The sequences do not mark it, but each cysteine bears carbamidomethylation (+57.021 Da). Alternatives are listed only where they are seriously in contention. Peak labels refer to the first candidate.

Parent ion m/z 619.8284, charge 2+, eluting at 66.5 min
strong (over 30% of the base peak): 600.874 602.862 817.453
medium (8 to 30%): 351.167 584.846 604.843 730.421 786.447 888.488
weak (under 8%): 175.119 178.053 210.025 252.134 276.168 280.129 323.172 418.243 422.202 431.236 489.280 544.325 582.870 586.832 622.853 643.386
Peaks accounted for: 175.119 (y1), 431.236 (y3), 544.325 (y4), 643.386 (y5), 730.421 (y6), 817.453 (y7), 888.488 (y8), 280.129 (b3), 351.167 (b4), 422.202 (b5), 252.134 (a3), 323.172 (a4)
Candidate: [-17.0265]-QPAAASSVLQQR, 0.99
Mods: cyclisation to pyroglutamate on the N-terminus | Theoretical neutral mass: 1237.6415 Da | Explained intensity: 35% | Cleavages seen: 8 of 11 | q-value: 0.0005 | Source protein: Phospholipid/glycerol acyltransferase domain-containing protein (CHLRE_10g460350v5, A0A2K3DBU6) | Residues: 244-255 | Protein's organism: Chlamydomonas reinhardtii | Stretches of unproven order: Q1-A3

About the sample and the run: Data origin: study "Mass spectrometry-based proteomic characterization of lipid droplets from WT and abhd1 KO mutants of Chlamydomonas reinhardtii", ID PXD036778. The sample under study is from Chlamydomonas reinhardtii. Sample details: material: isolated lipid droplets; treatment: nitrogen starvation; genotype: abhd1-2 knockout. The sample was digested using trypsin. Note that the instrument was Q Exactive HF.